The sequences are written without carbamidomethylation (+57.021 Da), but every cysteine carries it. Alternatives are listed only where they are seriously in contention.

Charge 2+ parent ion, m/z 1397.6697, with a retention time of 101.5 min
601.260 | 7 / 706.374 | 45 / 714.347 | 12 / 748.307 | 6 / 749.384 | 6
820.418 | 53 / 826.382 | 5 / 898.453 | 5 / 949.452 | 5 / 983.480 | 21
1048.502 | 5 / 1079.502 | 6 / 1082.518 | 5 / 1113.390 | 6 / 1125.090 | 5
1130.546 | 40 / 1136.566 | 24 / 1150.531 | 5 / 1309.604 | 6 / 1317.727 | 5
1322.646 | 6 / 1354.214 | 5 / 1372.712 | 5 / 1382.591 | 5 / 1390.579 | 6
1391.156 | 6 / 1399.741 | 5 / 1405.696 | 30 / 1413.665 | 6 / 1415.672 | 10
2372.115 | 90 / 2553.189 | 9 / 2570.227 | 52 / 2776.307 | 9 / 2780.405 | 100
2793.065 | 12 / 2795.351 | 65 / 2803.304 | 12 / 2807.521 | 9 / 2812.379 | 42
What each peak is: 706.374 (y6) | 820.418 (y7) | 983.480 (y8) | 1130.546 (y9) | 1415.672 (y12) | 2372.115 (y20) | 2570.227 (y22) | 1136.566 (b10) | 1322.646 (b11) | 2553.189 (y22-NH3) | 601.260 (internal PDIM(ox)Q) | 714.347 (internal PDIM(ox)QL)
Best candidate: (pyro)-QLPTPDIM(ox)QLWGDAVFYNPDFISK (high)
Modifications: cyclisation to pyroglutamate on the N-terminus and oxidation on M8 | Formula: C131H188N28O38S | Theoretical neutral mass: 2793.3360 Da | Precursor mass error: -4.0 ppm | Explained intensity: 49% | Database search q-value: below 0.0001 | Residues whose order the peaks leave open: Q1-L2, P3-T4, P5-L10, D13-V15, P19-K24

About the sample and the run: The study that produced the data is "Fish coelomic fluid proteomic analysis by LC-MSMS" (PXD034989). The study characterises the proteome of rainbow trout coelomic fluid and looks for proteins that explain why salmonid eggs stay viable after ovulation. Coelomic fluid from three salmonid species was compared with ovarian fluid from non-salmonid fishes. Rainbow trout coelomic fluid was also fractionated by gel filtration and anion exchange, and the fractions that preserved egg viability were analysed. The enzyme used for digestion was trypsin. Instrument: timsTOF Pro.